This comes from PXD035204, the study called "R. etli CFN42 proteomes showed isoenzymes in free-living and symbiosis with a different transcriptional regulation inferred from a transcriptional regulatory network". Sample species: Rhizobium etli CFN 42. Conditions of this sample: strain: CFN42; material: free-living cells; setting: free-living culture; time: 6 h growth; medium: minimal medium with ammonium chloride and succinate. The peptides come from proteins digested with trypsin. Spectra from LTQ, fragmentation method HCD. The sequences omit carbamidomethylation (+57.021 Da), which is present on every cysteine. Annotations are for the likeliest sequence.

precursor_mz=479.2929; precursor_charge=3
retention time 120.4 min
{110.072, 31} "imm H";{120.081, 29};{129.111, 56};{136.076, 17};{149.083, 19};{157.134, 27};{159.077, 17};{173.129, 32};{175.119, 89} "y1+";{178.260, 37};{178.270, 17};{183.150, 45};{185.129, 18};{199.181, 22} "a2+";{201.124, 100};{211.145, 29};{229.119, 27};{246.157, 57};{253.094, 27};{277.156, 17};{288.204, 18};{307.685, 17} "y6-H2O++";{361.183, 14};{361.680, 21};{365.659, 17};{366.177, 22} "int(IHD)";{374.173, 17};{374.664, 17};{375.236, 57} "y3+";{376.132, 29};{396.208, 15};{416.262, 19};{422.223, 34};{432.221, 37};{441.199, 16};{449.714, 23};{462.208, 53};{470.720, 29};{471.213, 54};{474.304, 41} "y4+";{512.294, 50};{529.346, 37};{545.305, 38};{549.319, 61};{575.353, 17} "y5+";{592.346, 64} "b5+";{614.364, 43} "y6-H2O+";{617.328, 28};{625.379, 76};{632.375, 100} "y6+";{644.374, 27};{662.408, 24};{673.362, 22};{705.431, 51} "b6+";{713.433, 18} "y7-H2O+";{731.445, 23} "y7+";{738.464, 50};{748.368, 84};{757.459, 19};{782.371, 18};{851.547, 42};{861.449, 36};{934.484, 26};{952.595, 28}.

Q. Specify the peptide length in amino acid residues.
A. The peptide has 13 residues.

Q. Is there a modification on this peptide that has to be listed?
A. No modification to report.

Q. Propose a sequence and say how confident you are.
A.
- LIHDLLVGTVTVR (99%)
Likely co-fragmented peptide: IADNATLILSLHR/3 at m/z 479.61, with b2+ 185.13, y4+ 512.29, y5+ 625.38, y6+ 738.46, y7+ 851.55, y8+ 952.60